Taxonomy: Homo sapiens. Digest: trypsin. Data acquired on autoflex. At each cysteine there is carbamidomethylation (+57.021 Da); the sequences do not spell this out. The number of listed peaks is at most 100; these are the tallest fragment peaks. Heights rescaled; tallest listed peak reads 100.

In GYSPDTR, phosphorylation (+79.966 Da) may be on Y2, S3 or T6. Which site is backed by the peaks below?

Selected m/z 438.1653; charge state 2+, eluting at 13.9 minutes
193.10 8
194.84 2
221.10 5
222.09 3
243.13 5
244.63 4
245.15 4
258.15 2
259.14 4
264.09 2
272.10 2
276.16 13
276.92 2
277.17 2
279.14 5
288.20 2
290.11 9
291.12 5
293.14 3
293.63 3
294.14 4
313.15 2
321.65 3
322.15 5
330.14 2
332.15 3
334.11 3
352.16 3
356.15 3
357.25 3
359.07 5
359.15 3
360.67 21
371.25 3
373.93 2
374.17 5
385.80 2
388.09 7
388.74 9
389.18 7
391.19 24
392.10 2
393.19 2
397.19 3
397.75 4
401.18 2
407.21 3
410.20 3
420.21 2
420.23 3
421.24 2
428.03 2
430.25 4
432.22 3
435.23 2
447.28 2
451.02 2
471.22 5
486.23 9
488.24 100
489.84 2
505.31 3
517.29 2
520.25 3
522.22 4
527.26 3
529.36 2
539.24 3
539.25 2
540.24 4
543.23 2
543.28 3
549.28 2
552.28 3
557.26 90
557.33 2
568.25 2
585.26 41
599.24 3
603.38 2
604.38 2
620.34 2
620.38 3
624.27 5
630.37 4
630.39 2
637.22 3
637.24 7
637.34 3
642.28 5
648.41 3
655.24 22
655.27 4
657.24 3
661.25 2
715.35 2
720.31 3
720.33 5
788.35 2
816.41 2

Take b2 at 221.10 and y5 at 655.24: this evidence fits S3 and not Y2. For y2 at 276.16, y3 at 391.19 and y4 at 488.24, S3 gives a match and placement on T6 gives none. Answer: S3 (GYS[+79.9663]PDTR).

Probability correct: 99%
Peaks accounted for: 193.10 = a2, 221.10 = b2, 244.63 = y4++, 258.15 = y2-H2O, 259.14 = y2-NH3, 276.16 = y2, 279.14 = y5-H3PO4++, 290.11 = b3-H3PO4, 360.67 = y6-H3PO4++, 374.17 = y3-NH3, 388.09 = b3, 389.18 = p-H3PO4++, 391.19 = y3, 471.22 = y4-NH3, 488.24 = y4, 557.26 = y5-H3PO4, 637.22 = y5-H2O, 655.24 = y5, 720.33 = y6-H3PO4